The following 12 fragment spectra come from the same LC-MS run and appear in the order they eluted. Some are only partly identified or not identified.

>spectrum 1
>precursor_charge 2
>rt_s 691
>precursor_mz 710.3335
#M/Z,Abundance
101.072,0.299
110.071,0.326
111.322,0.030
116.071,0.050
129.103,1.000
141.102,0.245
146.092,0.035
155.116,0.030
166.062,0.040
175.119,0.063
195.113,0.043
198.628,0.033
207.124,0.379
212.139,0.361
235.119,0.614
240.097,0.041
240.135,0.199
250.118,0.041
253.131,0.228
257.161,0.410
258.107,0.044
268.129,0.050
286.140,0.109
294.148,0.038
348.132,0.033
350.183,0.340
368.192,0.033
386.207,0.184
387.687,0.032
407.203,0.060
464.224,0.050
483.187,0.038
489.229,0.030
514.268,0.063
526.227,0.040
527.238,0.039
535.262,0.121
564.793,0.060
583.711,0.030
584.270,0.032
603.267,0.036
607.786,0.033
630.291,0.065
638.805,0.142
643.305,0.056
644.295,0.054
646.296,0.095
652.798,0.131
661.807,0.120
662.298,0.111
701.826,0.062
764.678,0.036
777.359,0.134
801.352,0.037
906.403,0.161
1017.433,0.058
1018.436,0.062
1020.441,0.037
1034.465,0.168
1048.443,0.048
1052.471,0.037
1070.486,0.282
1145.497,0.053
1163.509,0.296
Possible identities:
#1 (+57.02)-AKEQENQANPHP	0.65
#2 AK(+57.02)EQENQANPHP	0.05
#3 something else	0.30
The fragments leave the site open.
Peaks accounted for for the first candidate: 116.071: y1, 253.131: y2, 350.183: y3, 464.224: y4, 535.262: y5, 777.359: y7, 906.403: y8, 1034.465: y9, 1163.509: y10, 646.296: y11^2, 257.161: b2, 386.207: b3, 514.268: b4, 643.305: b5, 1070.486: b9, 584.270: b10^2, 652.798: b11^2, 235.119: y2-H2O, 1017.433: y9-NH3, 1145.497: y10-H2O, 240.135: b2-NH3, 368.192: b3-H2O, 1052.471: b9-H2O, 527.238: b9-NH3^2, 644.295: b11-NH3^2, 101.072: a1, 701.826: precursor-NH3^2, 240.097: int EQ-H2O, 258.107: int EQ, 110.071: immonium H, 1018.436: y9-NH3 iso1

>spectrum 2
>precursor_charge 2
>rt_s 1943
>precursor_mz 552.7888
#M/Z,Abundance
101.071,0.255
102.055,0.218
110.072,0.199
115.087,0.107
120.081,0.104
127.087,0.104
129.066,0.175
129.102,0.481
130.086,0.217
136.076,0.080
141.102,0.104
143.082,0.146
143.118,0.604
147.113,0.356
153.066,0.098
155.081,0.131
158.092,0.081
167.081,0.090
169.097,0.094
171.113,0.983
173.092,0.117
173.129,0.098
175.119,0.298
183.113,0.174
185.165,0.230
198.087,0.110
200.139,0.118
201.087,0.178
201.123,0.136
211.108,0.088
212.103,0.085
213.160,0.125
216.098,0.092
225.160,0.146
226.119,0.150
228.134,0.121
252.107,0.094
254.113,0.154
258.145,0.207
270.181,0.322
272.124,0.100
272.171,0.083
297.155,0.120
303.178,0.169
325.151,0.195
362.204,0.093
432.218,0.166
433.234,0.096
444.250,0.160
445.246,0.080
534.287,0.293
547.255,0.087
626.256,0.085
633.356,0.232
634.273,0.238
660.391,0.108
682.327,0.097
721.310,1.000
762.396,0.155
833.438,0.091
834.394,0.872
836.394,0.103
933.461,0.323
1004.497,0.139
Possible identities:
#1 VAVLSSDEQR selected as M+1	0.99
Bonds covered: 8 of 9
Order not fixed by the main ion series: S6-D7
Peaks accounted for: 175.119: y1, 303.178: y2, 432.218: y3, 634.273: y5, 721.310: y6, 834.394: y7, 933.461: y8, 1004.497: y9, 171.113: b2, 270.181: b3, 158.092: y1-NH3, 143.118: a2, 173.129: int LS-CO, 183.113: int LS-H2O, 185.165: int VL-CO, 201.123: int LS, 213.160: int VL, 101.071: immonium Q, 102.055: immonium E

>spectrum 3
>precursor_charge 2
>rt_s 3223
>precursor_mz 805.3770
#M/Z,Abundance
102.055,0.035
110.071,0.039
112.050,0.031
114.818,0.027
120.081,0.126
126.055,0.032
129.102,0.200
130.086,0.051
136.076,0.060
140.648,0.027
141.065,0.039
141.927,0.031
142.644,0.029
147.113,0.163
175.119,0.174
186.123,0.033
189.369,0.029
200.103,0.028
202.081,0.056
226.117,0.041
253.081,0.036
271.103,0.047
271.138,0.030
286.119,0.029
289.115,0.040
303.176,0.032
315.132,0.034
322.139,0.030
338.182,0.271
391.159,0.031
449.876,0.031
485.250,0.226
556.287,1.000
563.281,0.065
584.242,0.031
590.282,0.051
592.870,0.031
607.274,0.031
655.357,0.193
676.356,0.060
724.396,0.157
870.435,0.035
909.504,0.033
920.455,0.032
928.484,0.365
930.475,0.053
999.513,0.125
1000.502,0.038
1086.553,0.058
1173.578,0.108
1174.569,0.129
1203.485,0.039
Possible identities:
#1 SNSFSSAPAGLSAEQR selected as M+1	0.90
Bonds covered: 9 of 15
Order not fixed by the main ion series: S1-N2, P8-L11, S12-E14
Peaks accounted for: 175.119: y1, 303.176: y2, 590.282: y5, 928.484: y9, 999.513: y10, 1086.553: y11, 1173.578: y12, 202.081: b2, 289.115: b3, 485.250: y4-H2O, 271.103: b3-H2O, 226.117: int PAG, 322.139: int SFS, 102.055: immonium E, 120.081: immonium F

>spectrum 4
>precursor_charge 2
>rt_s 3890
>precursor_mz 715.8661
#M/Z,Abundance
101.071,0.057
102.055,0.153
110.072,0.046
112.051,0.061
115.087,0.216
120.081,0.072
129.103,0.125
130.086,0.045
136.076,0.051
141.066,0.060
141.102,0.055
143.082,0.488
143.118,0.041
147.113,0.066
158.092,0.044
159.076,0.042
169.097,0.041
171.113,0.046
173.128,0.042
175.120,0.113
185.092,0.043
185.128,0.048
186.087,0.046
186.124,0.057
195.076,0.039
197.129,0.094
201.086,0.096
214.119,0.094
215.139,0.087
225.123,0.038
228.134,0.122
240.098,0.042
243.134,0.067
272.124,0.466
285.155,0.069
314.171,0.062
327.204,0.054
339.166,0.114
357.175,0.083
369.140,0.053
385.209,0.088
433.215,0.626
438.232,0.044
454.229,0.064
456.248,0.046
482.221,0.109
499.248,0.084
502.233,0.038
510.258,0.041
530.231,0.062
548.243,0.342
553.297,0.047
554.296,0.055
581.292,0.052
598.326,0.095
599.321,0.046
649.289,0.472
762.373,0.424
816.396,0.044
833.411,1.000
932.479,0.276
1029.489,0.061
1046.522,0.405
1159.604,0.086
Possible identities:
#1 AAELNVALTN(+0.98)GNSR	0.99
Bonds covered: 10 of 13
Order not fixed by the main ion series: G11-S13
Peaks accounted for: 175.120: y1, 433.215: y4, 548.243: y5, 649.289: y6, 762.373: y7, 833.411: y8, 932.479: y9, 1046.522: y10, 1159.604: y11, 143.082: b2, 272.124: b3, 385.209: b4, 499.248: b5, 158.092: y1-NH3, 530.231: y5-H2O, 1029.489: y10-NH3, 482.221: b5-NH3, 581.292: b6-NH3, 115.087: a2, 143.118: int VA-CO, 171.113: int VA, 185.128: int AL, 186.124: int NV-CO, 197.129: int LT-H2O, 201.086: int AE, 214.119: int NV, 215.139: int LT, 225.123: int EL-H2O, 228.134: int LN, 243.134: int EL, 285.155: int NVA, 314.171: int AEL, 327.204: int LNV, 339.166: int ELN-H2O, 357.175: int ELN, 456.248: int ELNV, 102.055: immonium E

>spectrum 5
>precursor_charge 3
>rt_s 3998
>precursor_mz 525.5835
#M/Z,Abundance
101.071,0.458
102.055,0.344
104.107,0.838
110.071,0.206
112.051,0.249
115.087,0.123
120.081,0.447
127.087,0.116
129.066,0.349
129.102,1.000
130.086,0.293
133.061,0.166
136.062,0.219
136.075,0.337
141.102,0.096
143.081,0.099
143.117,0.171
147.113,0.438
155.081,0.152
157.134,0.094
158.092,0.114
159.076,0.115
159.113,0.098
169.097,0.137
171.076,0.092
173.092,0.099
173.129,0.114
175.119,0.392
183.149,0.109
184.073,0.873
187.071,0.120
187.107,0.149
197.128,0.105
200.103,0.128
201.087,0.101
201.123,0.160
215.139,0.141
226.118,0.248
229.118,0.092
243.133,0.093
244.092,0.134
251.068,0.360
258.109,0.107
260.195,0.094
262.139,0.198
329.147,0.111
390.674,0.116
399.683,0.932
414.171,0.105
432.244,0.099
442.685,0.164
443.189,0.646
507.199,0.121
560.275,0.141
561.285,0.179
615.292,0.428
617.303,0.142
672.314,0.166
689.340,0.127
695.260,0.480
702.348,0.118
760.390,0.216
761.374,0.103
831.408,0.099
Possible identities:
#1 GAAN(+0.98)SVQDAAQEAVDK	0.45
#2 GAANSVQ(+0.98)DAAQEAVDK	0.30
#3 GAANSVQDAAQEAVDK selected as M+1	0.20
Peaks accounted for for the first candidate: 147.113: y1, 262.139: y2, 432.244: y4, 561.285: y5, 689.340: y6, 760.390: y7, 831.408: y8, 129.066: b2, 200.103: b3, 129.102: y1-H2O, 130.086: y1-NH3, 672.314: y6-NH3, 101.071: a2, 102.055: immonium E

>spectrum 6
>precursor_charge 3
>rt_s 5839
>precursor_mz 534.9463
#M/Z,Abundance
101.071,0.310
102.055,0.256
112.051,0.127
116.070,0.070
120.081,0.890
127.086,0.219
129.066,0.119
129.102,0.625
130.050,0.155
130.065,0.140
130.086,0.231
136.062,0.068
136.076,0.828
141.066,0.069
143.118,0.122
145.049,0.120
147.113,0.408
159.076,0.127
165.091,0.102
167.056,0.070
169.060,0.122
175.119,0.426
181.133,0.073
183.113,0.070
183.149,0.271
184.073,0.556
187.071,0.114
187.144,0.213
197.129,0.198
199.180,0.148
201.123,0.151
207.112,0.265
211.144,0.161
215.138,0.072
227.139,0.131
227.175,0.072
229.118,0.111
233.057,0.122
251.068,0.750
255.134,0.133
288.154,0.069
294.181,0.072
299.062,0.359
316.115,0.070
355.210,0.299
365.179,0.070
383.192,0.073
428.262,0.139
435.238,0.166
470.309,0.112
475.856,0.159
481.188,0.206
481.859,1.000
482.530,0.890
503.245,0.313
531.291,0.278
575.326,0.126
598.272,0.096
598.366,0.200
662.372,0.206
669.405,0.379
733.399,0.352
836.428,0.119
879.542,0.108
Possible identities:
#1 EGEITEPLAQVM(+15.99)LR selected as M+1	0.75
#2 something else	0.25
Peaks accounted for: 175.119: y1, 435.238: y3, 662.372: y5, 733.399: y6, 187.071: b2, 316.115: b3, 470.309: y4-CH4SO, 598.366: y5-CH4SO, 669.405: y6-CH4SO, 879.542: y8-CH4SO, 169.060: b2-H2O, 102.055: a1, 159.076: a2, 101.071: immonium Q

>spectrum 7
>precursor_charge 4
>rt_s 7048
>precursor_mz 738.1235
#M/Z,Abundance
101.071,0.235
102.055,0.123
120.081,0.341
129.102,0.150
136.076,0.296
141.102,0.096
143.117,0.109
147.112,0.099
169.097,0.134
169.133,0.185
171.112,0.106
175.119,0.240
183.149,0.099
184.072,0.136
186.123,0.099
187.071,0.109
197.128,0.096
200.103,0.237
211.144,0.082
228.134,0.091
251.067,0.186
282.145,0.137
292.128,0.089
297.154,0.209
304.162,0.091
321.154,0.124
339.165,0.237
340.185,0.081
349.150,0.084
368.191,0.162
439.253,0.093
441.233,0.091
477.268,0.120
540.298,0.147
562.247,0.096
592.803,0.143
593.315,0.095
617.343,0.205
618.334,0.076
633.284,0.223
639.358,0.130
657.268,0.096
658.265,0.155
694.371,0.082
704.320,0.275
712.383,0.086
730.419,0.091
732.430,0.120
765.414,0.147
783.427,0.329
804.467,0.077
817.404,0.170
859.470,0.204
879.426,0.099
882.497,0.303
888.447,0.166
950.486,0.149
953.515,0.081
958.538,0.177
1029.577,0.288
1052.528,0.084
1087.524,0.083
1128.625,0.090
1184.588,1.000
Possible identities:
#1 TPLEVTAAVAQADGENPVPAQALAAEEER selected as M+2	0.98
Bonds covered: 15 of 28
Order not fixed by the main ion series: T1-E4, T6-A7, Q11-V18, A20-Q21
Peaks accounted for: 175.119: y1, 304.162: y2, 562.247: y4, 633.284: y5, 704.320: y6, 817.404: y7, 888.447: y8, 1087.524: y10, 1184.588: y11, 592.803: y11^2, 441.233: b4, 540.298: b5, 712.383: b7, 783.427: b8, 882.497: b9, 953.515: b10, 694.371: b7-H2O, 765.414: b8-H2O, 171.112: a2, 297.154: int PAQ, 340.185: int PLE, 368.191: int PAQA, 439.253: int PLEV, 101.071: immonium Q, 102.055: immonium E

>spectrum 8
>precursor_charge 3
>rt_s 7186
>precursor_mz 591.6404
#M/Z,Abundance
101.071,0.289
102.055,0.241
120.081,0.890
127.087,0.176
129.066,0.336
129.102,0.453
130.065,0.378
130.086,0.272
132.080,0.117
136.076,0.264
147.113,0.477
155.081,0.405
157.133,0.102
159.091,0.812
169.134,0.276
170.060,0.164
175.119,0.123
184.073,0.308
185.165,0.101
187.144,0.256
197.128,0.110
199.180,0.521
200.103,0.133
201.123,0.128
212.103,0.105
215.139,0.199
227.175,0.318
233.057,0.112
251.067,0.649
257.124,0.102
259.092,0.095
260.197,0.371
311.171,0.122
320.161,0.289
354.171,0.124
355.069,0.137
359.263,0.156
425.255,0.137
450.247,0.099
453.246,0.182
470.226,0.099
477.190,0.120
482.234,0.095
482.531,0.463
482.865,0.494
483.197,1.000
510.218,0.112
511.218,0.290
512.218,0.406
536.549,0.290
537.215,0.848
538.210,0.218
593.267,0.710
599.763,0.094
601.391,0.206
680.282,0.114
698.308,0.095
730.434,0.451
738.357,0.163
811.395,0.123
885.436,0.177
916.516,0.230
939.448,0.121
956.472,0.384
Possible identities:
#1 AGAGPVTDSTWEELVLK	0.99
Bonds covered: 10 of 16
Order not fixed by the main ion series: A1-G2, P5-V6, T7-T10, E13-L14
Peaks accounted for: 147.113: y1, 260.197: y2, 359.263: y3, 601.391: y5, 730.434: y6, 916.516: y7, 129.066: b2, 200.103: b3, 257.124: b4, 453.246: b6, 129.102: y1-H2O, 130.086: y1-NH3, 450.247: y7-NH3^2, 101.071: a2, 102.055: immonium E, 159.091: immonium W

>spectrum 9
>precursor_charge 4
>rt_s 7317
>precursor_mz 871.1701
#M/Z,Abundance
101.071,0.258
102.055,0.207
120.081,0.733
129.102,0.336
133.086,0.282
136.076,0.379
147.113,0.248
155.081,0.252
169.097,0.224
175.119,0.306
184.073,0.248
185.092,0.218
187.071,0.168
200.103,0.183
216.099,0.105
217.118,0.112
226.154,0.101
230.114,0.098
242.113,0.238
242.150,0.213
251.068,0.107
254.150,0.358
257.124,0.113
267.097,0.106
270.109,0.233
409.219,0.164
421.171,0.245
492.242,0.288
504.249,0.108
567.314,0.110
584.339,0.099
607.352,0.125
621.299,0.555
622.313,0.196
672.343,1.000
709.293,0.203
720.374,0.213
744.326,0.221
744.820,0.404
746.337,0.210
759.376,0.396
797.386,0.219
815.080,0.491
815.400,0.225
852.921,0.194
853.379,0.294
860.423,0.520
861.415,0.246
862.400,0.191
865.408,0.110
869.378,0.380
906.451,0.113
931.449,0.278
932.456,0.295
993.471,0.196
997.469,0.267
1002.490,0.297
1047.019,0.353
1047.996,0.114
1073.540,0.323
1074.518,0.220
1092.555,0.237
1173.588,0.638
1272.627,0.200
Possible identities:
#1 LQGTALLDGSDTFGELDSSATQAQAAATSPASANGR selected as M+2	0.90
Bonds covered: 11 of 35
Order not fixed by the main ion series: L1-Q2, G3-L6, L7-Q22, A23-Q24, P30-A31, S32-G35
Peaks accounted for: 175.119: y1, 504.249: y5, 672.343: y7, 759.376: y8, 860.423: y9, 931.449: y10, 1002.490: y11, 1073.540: y12, 1272.627: y14, 242.150: b2, 584.339: b6, 865.408: y19-NH3^2, 567.314: b6-NH3, 230.114: int GTA, 421.171: int DTFG, 101.071: immonium Q, 102.055: immonium E, 120.081: immonium F, 932.456: y10 iso1

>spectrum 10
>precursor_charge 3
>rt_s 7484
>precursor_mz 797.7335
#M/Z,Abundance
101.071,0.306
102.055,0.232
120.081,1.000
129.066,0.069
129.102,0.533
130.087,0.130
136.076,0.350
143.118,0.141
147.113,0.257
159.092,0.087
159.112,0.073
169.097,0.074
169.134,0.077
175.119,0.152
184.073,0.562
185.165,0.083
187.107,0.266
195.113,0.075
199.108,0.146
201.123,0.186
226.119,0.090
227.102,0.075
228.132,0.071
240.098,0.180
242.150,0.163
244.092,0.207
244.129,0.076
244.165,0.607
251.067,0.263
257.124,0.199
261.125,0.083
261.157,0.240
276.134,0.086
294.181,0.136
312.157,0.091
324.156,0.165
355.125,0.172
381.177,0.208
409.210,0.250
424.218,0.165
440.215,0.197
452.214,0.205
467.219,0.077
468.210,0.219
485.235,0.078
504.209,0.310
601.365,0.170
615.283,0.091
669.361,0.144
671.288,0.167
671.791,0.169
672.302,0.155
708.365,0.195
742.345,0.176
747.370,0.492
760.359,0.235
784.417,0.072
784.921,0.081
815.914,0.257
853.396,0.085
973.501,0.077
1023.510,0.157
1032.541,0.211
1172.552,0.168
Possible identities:
#1 QQDIFQPPEGAFGGGLM(+15.99)GGLLNK selected as M+1	0.90
Bonds covered: 8 of 22
Order not fixed by the main ion series: D3-I4, F5-Q6, P7-F12, G13-M17
Peaks accounted for: 147.113: y1, 261.157: y2, 244.165: y4^2, 601.365: y6, 1032.541: y11, 815.914: y17^2, 257.124: b2, 485.235: b4, 760.359: b6, 129.102: y1-H2O, 130.087: y1-NH3, 244.129: y2-NH3, 240.098: b2-NH3, 355.125: b3-NH3, 467.219: b4-H2O, 468.210: b4-NH3, 615.283: b5-NH3, 742.345: b6-H2O, 101.071: a1, 228.132: int GGL, 276.134: int GAF, 324.156: int PPE, 381.177: int PPEG, 452.214: int QPPE, 102.055: immonium E, 120.081: immonium F

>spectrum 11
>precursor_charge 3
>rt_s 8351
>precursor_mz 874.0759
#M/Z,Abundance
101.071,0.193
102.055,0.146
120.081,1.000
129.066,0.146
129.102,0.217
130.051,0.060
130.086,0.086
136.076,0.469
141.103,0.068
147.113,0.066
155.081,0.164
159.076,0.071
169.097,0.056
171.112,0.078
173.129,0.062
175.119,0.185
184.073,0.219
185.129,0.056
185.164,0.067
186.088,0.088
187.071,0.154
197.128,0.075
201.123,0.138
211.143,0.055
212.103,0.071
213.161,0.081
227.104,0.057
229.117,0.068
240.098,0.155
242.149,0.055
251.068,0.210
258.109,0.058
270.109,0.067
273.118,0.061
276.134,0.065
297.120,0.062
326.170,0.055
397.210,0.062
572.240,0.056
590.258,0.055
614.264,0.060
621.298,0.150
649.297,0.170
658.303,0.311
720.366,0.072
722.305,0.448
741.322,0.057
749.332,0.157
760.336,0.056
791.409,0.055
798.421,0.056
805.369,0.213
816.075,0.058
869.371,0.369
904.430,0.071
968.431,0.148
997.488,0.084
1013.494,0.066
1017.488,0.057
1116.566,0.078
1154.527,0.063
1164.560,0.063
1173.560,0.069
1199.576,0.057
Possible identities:
#1 QQGEFTALDGNTFQLVFPEM(+15.99)DSK selected as M+2	0.60
#2 something else	0.40
Peaks accounted for: 147.113: y1, 722.305: y6, 869.371: y7, 968.431: y8, 590.258: b5, 129.102: y1-H2O, 130.086: y1-NH3, 658.303: y6-CH4SO, 805.369: y7-CH4SO, 240.098: b2-NH3, 297.120: b3-NH3, 572.240: b5-H2O, 101.071: a1, 273.118: int GNT, 102.055: immonium E, 120.081: immonium F

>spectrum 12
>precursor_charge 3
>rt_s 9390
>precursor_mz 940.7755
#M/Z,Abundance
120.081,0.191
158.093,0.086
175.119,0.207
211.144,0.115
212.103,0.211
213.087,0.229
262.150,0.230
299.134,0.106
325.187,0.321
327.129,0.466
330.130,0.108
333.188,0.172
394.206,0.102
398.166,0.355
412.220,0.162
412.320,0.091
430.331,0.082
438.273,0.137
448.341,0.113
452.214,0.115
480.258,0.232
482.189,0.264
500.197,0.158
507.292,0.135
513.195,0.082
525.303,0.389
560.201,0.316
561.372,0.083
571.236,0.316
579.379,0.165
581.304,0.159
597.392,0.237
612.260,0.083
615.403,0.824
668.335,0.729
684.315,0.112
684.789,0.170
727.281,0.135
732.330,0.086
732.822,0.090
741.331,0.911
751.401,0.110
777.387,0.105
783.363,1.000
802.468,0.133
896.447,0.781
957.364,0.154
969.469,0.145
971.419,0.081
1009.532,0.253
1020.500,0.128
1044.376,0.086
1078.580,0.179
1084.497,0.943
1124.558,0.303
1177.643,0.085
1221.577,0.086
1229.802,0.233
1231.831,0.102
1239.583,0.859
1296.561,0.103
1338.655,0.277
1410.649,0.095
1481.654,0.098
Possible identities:
#1 IPNLSPEM(+15.99)ADPDNAVDDLLDSTFASR selected as M+1	0.99
Bonds covered: 19 of 25
Order not fixed by the main ion series: I1-P2, P6-E7, M8-A9, P11-A14
Peaks accounted for: 175.119: y1, 262.150: y2, 333.188: y3, 480.258: y4, 581.304: y5, 668.335: y6, 783.363: y7, 896.447: y8, 1009.532: y9, 1124.558: y10, 1239.583: y11, 1338.655: y12, 211.144: b2, 325.187: b3, 438.273: b4, 525.303: b5, 751.401: b7, 969.469: b9, 1084.497: b10, 1481.654: b14, 158.093: y1-NH3, 1221.577: y11-H2O, 507.292: b5-H2O, 1020.500: b10-CH4SO, 212.103: int PN, 213.087: int DP, 327.129: int PDN, 330.130: int VDD, 398.166: int PDNA, 412.220: int PNLS, 560.201: int PEM(+15.99)AD, 612.260: int PDNAVD, 120.081: immonium F

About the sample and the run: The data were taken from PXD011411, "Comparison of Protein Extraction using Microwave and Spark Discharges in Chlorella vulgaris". This sample is of Chlorella vulgaris origin. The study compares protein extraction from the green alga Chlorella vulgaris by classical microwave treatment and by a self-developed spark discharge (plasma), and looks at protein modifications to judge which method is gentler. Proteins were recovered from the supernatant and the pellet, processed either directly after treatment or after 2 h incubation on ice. Pellets bead-homogenised in TRIS/NaCl/TCEP buffer with CHAPS rinse; acetone precipitation, TCEP reduction, iodoacetamide alkylation, trypsin digestion, C18 stage-tip desalting; nano-LC reversed-phase C18 245 min gradient on Q Exactive, DDA Top10 HCD, label-free. Proteolysis was carried out with trypsin. Run on Q Exactive, fragmented with HCD.